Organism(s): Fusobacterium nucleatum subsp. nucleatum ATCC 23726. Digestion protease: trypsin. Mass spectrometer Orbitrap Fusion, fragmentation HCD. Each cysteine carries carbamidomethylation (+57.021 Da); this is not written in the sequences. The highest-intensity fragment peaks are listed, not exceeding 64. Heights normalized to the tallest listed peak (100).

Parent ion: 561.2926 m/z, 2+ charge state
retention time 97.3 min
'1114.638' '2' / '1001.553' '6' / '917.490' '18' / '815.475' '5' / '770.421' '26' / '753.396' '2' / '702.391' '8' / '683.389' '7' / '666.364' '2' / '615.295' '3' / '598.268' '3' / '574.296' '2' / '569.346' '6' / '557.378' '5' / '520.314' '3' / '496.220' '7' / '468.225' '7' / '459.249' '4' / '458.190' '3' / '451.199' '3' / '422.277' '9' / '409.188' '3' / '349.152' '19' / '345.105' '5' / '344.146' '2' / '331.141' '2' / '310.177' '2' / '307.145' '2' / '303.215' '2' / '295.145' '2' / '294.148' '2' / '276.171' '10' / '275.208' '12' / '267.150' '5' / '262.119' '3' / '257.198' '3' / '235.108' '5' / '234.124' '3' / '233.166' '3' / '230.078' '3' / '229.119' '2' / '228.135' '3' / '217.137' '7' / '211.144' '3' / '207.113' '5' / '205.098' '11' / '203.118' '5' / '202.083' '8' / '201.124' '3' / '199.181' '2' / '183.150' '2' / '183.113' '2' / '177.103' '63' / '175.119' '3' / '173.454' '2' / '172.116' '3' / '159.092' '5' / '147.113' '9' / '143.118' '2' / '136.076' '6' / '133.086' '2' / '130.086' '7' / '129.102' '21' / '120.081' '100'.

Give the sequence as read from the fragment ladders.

At charge 2+, a precursor m/z of 561.2926 gives a neutral mass of 1120.571 Da.

From the C-terminus, the y series, with water plus one proton (19.018) as its origin:
y1 147.113: +128.095 = K
y2 275.208: +128.095 = K
y3 422.277: +147.069 = F
y4 569.346: +147.069 = F
y5 683.389: +114.043 = N
y6 770.421: +87.032 = S
y7 917.490: +147.069 = F
MH+ minus the last y ion: 204.09 = a gap that may be F + G (this step gives no order)

Sequence with mass gaps: <204.09>FSNFFKK.

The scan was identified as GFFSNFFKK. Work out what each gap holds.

204.09 = GF (calculated 204.090)
Its calculated mass is 1120.571 Da, and the precursor gives 1120.571.

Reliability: 99%
Peak assignments: immonium F 120.081, y1-H2O 129.102, y1-NH3 130.086, y1 147.113, a2 177.103, internal SN 202.083, b2 205.098, internal FS-CO 207.113, internal NF-CO 234.124, internal FS 235.108, y2-H2O 257.198, internal NF 262.119, internal FF-CO 267.150, y2 275.208, internal FK 276.171, internal FF 295.145, internal FSN-H2O 331.141, internal FSN 349.152, internal NFF 409.188, y3 422.277, y7 2+ 459.249, internal FFSN 496.220, y4 569.346, y5-NH3 666.364, y5 683.389, y6-NH3 753.396, y6 770.421, y7 917.490